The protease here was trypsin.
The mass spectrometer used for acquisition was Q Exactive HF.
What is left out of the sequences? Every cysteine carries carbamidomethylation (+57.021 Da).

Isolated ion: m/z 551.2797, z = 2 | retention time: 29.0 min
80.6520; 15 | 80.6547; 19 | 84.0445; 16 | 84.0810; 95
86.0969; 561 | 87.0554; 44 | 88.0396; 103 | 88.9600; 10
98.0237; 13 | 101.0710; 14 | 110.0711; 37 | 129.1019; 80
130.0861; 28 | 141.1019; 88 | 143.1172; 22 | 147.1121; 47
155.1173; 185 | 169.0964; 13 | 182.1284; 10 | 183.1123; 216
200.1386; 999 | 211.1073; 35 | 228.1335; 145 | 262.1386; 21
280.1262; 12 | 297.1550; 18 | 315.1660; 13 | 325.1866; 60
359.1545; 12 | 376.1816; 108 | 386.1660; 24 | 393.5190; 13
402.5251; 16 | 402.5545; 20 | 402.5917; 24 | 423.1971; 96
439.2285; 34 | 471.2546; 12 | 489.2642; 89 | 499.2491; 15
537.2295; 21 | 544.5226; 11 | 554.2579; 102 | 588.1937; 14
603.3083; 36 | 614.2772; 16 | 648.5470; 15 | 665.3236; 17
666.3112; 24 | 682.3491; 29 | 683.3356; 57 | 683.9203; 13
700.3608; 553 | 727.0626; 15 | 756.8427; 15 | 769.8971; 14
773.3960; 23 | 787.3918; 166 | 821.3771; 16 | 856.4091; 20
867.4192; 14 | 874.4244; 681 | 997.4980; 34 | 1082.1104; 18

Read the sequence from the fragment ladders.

The precursor's neutral mass is 1100.545 Da, given m/z 551.2797 and charge 2+.

y ladder as read from the C-terminus, with water plus a proton (19.018) as the base:
y1 147.1121: +128.0943 = K
y2 262.1386: +115.0265 = D
y3 376.1816: +114.0430 = N
y4 489.2642: +113.0826 = L/I
y5 603.3083: +114.0441 = N
y6 700.3608: +97.0525 = P
y7 787.3918: +87.0310 = S
y8 874.4244: +87.0326 = S
Between the last y ion and the whole peptide (MH+): 227.13 = maybe A + R, or L/I + N, or Q + V; order not shown

In the b series, reading runs from the N-terminus and begins at a proton (1.007):
b2 228.1335: +227.1262 = maybe A + R, or L/I + N, or Q + V; order not shown
b3 315.1660: +87.0325 = S
b5 499.2491: +184.0831 = maybe P + S; order not shown

That gives [gap 227.1262]SSPNLNDK; these steps do not settle the rest. Each L may be isoleucine.

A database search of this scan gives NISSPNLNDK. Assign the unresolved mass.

227.1262 Da is NI, whose residues add up to 227.127.
Its calculated mass is 1100.546 Da, and the precursor gives 1100.545.

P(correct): 99%
Annotation: [(84.0810, "K-NH3 immonium"), (86.0969, "L/I immonium"), (87.0554, "a1"), (88.0396, "D immonium"), (129.1019, "y1-H2O"), (130.0861, "y1-NH3"), (147.1121, "y1"), (200.1386, "a2"), (211.1073, "b2-NH3"), (228.1335, "b2"), (262.1386, "y2"), (297.1550, "b3-H2O"), (315.1660, "b3"), (325.1866, "int. PNL"), (359.1545, "y3-NH3"), (376.1816, "y3"), (386.1660, "int. SSPN"), (439.2285, "int. PNLN"), (471.2546, "y4-H2O"), (489.2642, "y4"), (499.2491, "b5"), (554.2579, "int. PNLND"), (603.3083, "y5"), (682.3491, "y6-H2O"), (683.3356, "y6-NH3"), (700.3608, "y6"), (787.3918, "y7"), (856.4091, "y8-H2O"), (874.4244, "y8")]